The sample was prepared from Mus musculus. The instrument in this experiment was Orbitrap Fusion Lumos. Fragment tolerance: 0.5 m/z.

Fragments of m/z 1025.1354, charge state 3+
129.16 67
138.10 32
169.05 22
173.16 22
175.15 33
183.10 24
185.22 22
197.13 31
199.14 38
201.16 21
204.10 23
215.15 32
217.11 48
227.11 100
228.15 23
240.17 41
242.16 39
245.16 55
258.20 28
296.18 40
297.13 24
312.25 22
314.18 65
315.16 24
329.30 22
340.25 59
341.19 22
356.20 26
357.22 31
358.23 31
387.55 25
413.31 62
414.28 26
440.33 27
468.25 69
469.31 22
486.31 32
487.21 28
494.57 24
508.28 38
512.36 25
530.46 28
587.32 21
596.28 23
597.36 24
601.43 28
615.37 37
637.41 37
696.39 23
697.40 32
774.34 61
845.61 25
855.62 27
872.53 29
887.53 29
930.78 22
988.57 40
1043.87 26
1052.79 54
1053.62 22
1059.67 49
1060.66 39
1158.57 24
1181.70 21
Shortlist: unassigned